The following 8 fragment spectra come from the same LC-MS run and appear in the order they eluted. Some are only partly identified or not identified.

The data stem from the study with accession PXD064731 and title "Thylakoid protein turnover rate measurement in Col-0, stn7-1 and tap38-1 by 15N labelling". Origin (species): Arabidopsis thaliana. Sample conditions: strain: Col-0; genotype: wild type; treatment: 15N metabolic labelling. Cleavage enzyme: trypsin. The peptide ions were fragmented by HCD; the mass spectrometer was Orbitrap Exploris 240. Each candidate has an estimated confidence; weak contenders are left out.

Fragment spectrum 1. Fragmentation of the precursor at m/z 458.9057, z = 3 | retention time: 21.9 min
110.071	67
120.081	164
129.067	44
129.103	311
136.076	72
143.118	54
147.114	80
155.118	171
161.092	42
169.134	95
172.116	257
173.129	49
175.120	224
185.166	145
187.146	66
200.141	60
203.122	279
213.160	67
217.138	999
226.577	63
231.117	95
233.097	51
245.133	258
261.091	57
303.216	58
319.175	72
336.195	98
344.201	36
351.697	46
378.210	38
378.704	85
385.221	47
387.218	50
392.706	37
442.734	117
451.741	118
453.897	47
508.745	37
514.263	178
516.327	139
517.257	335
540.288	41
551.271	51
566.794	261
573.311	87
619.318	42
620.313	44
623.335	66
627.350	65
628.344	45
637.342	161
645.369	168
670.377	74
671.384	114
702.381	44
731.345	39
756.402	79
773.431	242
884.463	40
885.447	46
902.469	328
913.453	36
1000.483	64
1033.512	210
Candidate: RVEELQMNVQ(+0.98)K
Match probability: 0.50
Other contenders: RVEELQMN(+0.98)VQK 0.15; RVEELQ(+0.98)MNVQK 0.10
These differ only in where the modification sits.
Precursor neutral mass: 1373.695 Da
Annotated peaks under the best match:
mz,ion
147.11,y1
245.13,y4(2+)
620.31,y5
385.22,b3
514.26,b4
627.35,b5
378.21,b6(2+)
1000.48,b8
129.10,y1-H2O
731.35,y6-NH3
551.27,y9-H2O(2+)
120.08,b2-NH3(2+)

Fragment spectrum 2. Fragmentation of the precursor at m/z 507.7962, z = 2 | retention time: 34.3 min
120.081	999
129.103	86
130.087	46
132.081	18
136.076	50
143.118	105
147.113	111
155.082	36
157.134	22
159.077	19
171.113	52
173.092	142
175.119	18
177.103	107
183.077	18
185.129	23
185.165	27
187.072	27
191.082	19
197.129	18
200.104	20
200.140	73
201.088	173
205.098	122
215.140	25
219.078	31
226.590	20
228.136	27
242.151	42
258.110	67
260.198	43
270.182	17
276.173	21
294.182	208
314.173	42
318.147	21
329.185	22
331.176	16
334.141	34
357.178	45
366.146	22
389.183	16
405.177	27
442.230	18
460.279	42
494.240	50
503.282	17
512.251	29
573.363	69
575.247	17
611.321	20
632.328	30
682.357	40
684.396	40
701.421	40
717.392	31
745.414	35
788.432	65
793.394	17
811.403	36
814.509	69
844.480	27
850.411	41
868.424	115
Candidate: AQ(+0.98)LQLAEIK
Match probability: 0.98
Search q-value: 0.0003
Precursor neutral mass: 1013.578 Da
Annotated peaks:
mz,ion
147.11,y1
260.20,y2
460.28,y4
573.36,y5
701.42,y6
814.51,y7
201.09,b2
314.17,b3
442.23,b4
129.10,y1-H2O
130.09,y1-NH3
684.40,y6-NH3
183.08,b2-H2O
173.09,a2

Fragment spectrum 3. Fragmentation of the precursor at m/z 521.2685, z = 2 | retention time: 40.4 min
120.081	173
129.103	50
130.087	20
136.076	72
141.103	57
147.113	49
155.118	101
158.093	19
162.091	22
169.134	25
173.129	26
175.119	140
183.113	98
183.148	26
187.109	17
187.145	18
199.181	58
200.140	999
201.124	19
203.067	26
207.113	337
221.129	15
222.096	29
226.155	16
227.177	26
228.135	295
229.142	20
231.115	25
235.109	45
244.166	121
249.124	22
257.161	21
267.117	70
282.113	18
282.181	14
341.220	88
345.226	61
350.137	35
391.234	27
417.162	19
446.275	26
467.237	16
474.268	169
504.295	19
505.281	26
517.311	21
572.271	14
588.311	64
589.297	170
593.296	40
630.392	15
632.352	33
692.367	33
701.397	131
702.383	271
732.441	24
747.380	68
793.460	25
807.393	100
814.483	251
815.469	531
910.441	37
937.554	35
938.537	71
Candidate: LSTFGSVM(+15.99)AL
Match probability: 0.40
Precursor neutral mass: 1040.522 Da
Annotated peaks:
mz,ion
201.12,b2
593.30,b6
692.37,b7
910.44,b9
183.11,b2-H2O
173.13,a2
120.08,imm. F

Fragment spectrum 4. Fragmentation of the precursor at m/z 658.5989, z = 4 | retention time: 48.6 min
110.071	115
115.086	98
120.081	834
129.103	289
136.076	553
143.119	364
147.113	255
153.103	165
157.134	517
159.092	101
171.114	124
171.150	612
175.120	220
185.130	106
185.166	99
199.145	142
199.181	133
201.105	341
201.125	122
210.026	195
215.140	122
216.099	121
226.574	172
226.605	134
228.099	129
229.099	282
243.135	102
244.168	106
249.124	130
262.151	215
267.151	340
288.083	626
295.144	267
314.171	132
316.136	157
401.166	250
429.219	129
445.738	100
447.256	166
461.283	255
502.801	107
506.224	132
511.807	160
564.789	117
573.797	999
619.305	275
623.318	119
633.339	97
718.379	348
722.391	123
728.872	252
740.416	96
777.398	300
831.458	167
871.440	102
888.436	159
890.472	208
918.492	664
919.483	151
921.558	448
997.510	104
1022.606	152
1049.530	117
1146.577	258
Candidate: VDEQERNISIKAVPMSLVLEDSR via the M+3 peak
Match probability: 0.40
Other contenders: VDEQERN(+0.98)ISIKAVPMSLVLEDSR via the M+2 peak 0.40; VDEQ(+0.98)ERNISIKAVPMSLVLEDSR via the M+2 peak 0.10
Either deamidation, or the instrument picked a heavier isotope.
Precursor neutral mass: 2630.366 Da (M+3 peak)
Annotated peaks under the best match:
mz,ion
175.12,y1
262.15,y2
506.22,y4
619.31,y5
718.38,y6
831.46,y7
918.49,y8
1049.53,y9
1146.58,y10
573.80,y10(2+)
564.79,y10-H2O(2+)
316.14,int(PMS)
429.22,int(PMSL)

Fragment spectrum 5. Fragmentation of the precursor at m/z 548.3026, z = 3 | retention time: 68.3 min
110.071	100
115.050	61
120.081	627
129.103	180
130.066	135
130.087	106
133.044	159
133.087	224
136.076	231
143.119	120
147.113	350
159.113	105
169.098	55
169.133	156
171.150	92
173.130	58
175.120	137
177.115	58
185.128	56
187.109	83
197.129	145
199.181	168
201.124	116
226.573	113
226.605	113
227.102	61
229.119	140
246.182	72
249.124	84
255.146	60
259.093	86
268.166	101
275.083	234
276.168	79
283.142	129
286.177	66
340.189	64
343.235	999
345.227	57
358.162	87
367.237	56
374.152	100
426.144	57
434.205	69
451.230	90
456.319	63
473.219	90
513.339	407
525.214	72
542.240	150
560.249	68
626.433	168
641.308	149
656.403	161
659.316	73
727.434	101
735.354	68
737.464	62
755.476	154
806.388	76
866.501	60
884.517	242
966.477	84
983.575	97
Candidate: GGC(+57.02)VVSVVEELGIPVK via the M+1 peak
Match probability: 0.99
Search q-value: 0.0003
Precursor neutral mass: 1641.886 Da (M+1 peak)
Annotated peaks:
mz,ion
147.11,y1
246.18,y2
343.24,y3
456.32,y4
513.34,y5
626.43,y6
755.48,y7
884.52,y8
983.58,y9
115.05,b2
275.08,b3
374.15,b4
473.22,b5
560.25,b6
659.32,b7
129.10,y1-H2O
130.09,y1-NH3
737.46,y7-H2O
866.50,y8-H2O
542.24,b6-H2O
641.31,b7-H2O
159.11,int(VS-CO)
169.10,int(VS-H2O)
169.13,int(PV-CO)
187.11,int(VS)
197.13,int(PV)
201.12,int(VE-CO)
229.12,int(VE)
259.09,int(EE)
268.17,int(GIP)
286.18,int(VVS)
358.16,int(VEE)
367.24,int(GIPV)
133.04,imm. C(cam)

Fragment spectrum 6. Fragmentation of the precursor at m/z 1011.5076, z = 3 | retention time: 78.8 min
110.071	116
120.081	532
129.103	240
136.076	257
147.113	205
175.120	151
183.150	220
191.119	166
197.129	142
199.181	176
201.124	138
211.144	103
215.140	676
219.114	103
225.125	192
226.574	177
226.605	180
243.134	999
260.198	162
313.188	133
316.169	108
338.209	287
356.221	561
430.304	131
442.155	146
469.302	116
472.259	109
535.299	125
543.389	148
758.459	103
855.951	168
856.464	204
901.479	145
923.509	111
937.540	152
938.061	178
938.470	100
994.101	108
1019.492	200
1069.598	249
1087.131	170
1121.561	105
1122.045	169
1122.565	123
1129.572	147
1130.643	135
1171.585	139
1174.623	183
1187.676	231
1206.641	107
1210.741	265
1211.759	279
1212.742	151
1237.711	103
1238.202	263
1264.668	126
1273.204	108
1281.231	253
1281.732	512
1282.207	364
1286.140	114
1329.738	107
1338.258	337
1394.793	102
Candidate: AFPLGGFVGFPDNDPDSDIPVDDRNLLK via the M+2 peak
Match probability: 0.80
Other contenders: AFPLGGFVGFPDN(+0.98)DPDSDIPVDDRNLLK via the M+1 peak 0.05
Either deamidation, or the instrument picked a heavier isotope.
Precursor neutral mass: 3031.501 Da (M+2 peak)
Annotated peaks under the best match:
mz,ion
147.11,y1
260.20,y2
758.46,y6
1069.60,y9
535.30,y9(2+)
1019.49,y18(2+)
1121.56,y20(2+)
219.11,b2
316.17,b3
129.10,y1-H2O
856.46,y7-NH3
191.12,a2
120.08,imm. F

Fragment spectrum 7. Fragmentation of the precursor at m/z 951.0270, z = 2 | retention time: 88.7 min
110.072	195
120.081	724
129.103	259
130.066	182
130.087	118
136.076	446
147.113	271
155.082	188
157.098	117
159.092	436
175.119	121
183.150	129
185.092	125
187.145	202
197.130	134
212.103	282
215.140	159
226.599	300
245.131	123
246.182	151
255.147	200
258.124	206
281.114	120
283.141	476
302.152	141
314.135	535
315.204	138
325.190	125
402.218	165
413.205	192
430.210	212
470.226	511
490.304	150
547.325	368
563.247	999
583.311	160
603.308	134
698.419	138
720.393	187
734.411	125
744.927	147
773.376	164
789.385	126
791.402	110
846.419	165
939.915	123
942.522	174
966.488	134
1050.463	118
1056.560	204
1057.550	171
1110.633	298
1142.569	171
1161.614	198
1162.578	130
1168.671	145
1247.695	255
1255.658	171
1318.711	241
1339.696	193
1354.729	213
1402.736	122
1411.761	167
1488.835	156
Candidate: (+27.99)-GVEVGLAHGFFLVGPFVK
Match probability: 0.85
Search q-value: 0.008
Protein's organism: Arabidopsis thaliana
Precursor neutral mass: 1900.039 Da
Annotated peaks:
mz,ion
147.11,y1
246.18,y2
490.30,y4
547.33,y5
1110.63,y10
1247.70,y11
1488.84,y14
744.93,y14(2+)
185.09,b2
314.14,b3
413.21,b4
470.23,b5
583.31,b6
791.40,b8
1142.57,b11
1255.66,b12
1354.73,b13
1411.76,b14
129.10,y1-H2O
130.09,y1-NH3
157.10,a2
942.52,precursor-NH3(2+)
155.08,int(GP)
245.13,int(PF)
302.15,int(GPF)
110.07,imm. H
120.08,imm. F

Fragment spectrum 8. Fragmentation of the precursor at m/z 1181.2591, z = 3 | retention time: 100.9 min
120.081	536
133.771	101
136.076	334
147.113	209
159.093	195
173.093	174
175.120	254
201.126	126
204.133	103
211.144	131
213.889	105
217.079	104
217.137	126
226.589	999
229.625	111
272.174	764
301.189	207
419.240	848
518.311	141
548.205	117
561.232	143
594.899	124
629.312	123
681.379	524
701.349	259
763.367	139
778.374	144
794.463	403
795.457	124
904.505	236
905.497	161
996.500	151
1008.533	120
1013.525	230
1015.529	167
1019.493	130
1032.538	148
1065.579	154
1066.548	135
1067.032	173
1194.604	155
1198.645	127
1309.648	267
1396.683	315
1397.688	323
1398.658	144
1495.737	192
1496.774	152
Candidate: VTEAQTALQAIAADTDGFLEVSDEGDVLYVFPR via the M+1 peak
Match probability: 0.90
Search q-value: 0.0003
Precursor neutral mass: 3540.755 Da (M+1 peak)
Annotated peaks:
mz,ion
175.12,y1
272.17,y2
419.24,y3
518.31,y4
681.38,y5
794.46,y6
1008.53,y8
1065.58,y9
1194.60,y10
1309.65,y11
1396.68,y12
1495.74,y13
201.13,b2
701.35,b7
1013.53,b10
996.50,b10-NH3
173.09,int(TA)
120.08,imm. F
136.08,imm. Y
1397.69,y12 iso1